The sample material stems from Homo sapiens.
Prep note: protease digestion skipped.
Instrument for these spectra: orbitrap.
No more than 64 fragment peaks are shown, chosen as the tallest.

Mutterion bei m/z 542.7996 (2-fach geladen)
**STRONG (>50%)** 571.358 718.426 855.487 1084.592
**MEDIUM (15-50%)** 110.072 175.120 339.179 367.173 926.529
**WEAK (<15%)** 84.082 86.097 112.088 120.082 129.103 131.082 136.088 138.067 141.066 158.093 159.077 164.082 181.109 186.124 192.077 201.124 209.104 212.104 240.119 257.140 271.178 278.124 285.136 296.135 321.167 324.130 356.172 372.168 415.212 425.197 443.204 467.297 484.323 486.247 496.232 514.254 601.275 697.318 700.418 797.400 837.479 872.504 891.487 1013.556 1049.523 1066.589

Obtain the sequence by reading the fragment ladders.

Since the precursor at m/z 542.7996 has charge 2+, its neutral mass is 1083.585 Da.

y ladder as read from the C-terminus, with water plus a proton (19.018) as the base:
y1 175.120: +156.102 = R
y 484.323: +309.203 = a gap that this step does not resolve
y 571.358: +87.035 = S
y 718.426: +147.068 = F
y 855.487: +137.061 = H
y 926.529: +71.042 = A
y 1013.556: +87.027 = S
What is left from the last y ion to MH+: 71.04 = A

b fragments, read from the N-terminus, starting with one proton (1.007):
b2 159.077: +158.070 = a gap (could be A + S, or G + T, in either order)
b4 367.173: +208.096 = a gap (could be A + H, in either order)
b6 601.275: +234.102 = a gap (could be A + Y, or F + S, or H + P, in either order)
b8 797.400: +196.125 = a gap (could be P + V, in either order)
Step from the final b ion to the whole peptide (MH+ - H2O): 269.18 = a gap (could be L/I + R, in either order)

Between the cleavages of b 797.400 and y 175.120, by the precursor mass: 113.08 = L/I

Partial sequence: ASAHFS<196.125>LR. L stands for leucine or isoleucine, which have the same mass.

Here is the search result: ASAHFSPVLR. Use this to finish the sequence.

Gap 196.125 -> PV (196.121)
The peptide's calculated mass is 1083.583 Da.

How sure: high, 99%
What each peak is: 175.120 (y1) | 484.323 (y4) | 571.358 (y5) | 718.426 (y6) | 855.487 (y7) | 926.529 (y8) | 1013.556 (y9) | 159.077 (b2) | 367.173 (b4) | 601.275 (b6) | 797.400 (b8) | 158.093 (y1-NH3) | 271.178 (y2-NH3) | 467.297 (y4-NH3) | 700.418 (y6-H2O) | 837.479 (y7-H2O) | 141.066 (b2-H2O) | 212.104 (b3-H2O) | 496.232 (b5-H2O) | 131.082 (a2) | 339.179 (a4) | 1084.592 (parent) | 181.109 (int(AH-CO)) | 209.104 (int(AH)) | 257.140 (int(HF-CO)) | 278.124 (int(SAH-H2O)) | 285.136 (int(HF)) | 296.135 (int(SAH)) | 356.172 (int(AHF)) | 372.168 (int(HFS)) | 443.204 (int(SAHF)) | 86.097 (imm(L/I)) | 110.072 (imm(H)) | 112.088 (imm(R-NH3)) | 120.082 (imm(F))